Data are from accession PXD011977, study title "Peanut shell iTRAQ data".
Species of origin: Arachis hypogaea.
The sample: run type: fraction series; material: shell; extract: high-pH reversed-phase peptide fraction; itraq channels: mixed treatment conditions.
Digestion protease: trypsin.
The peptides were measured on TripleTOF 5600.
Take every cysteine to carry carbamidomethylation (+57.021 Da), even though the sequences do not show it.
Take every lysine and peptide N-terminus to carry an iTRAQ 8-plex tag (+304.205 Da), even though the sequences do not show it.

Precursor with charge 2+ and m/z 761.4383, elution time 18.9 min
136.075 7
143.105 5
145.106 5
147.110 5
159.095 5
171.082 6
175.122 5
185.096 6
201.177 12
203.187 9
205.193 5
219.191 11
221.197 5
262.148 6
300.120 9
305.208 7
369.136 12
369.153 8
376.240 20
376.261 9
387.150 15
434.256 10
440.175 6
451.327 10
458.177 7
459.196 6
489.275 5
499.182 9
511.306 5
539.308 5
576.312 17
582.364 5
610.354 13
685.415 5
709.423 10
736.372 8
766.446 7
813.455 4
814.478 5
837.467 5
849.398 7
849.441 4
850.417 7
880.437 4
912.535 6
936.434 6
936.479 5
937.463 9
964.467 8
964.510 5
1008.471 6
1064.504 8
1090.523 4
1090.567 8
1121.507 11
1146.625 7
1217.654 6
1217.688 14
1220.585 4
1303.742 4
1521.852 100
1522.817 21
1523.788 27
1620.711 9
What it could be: {"AYAVGASFK": 0.90}
Modifications: only the fixed ones
Formula: C57[13C]14H112N16[15N]2O18
Mass error: -12.6 ppm
Matched intensity: 13%
Cleavages seen: 7 of 8
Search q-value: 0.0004
Neutral mass: 1520.862 Da
Residues whose order the peaks leave open: S7-F8
Assignments:
136.075: imm Y
451.327: y1
539.308: b2
582.364: a3
610.354: b3
685.415: y3
709.423: b4
766.446: b5
837.467: b6
912.535: y6
1146.625: y8